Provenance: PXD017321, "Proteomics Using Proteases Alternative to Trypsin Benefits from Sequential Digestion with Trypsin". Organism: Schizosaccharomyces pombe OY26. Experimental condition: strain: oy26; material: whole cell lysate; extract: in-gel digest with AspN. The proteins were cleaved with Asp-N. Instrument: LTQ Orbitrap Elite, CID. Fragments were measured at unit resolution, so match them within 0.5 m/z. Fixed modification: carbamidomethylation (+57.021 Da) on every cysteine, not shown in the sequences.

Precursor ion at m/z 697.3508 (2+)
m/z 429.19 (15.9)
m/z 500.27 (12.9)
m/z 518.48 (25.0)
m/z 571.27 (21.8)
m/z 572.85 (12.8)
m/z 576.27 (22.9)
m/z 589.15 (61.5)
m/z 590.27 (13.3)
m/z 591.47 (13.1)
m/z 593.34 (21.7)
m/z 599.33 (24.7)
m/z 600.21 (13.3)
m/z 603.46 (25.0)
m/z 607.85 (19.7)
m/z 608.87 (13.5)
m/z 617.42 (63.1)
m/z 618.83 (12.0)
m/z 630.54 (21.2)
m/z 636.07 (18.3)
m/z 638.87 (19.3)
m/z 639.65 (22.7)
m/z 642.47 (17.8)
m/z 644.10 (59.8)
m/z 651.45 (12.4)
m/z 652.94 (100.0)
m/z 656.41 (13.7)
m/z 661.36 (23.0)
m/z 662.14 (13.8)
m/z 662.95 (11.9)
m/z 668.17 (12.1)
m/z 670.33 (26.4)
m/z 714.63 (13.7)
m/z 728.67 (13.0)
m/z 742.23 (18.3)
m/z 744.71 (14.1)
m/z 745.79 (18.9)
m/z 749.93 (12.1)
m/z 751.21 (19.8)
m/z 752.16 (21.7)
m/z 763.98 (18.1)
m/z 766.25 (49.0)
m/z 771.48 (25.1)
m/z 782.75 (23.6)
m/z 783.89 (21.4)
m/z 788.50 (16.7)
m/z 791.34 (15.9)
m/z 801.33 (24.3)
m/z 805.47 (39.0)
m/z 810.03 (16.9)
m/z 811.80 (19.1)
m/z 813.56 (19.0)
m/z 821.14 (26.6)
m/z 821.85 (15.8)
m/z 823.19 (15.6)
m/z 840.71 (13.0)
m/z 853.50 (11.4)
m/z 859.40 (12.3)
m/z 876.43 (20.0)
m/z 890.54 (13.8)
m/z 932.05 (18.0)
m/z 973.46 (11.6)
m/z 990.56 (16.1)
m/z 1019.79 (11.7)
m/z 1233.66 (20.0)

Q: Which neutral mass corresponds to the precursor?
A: Computed: 1392.687 Da. Method: (m/z − 1.00728) × 2.

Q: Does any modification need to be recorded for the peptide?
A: No.

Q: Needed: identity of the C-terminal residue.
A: Alanine (A)

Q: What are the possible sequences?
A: DVTNYLVANKDAA - confident, 99%

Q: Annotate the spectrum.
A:
mz,ion
500.27,y5-H2O
518.48,y5
576.27,b5-NH3
589.15,y6
590.27,y6 iso1
593.34,b5
617.42,b11^2+
652.94,b12^2+
788.50,b7-NH3
801.33,y8
805.47,b7
859.40,b8-NH3
876.43,b8
973.46,b9-NH3
990.56,b9
1233.66,b11

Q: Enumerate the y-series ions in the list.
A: y5, y6 and y8.

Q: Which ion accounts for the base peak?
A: m/z 652.94 is labelled b12^2+, which refers to the first 12 residues (DVTNYLVANKDA), charge 2+.

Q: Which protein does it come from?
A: Ceramide very long chain fatty acid hydroxylase scs7 (scs7, O13846), residues 19 to 31.

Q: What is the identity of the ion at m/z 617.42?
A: That's b11^2+ at m/z 617.42, in other words the first 11 residues (DVTNYLVANKD), charge 2+.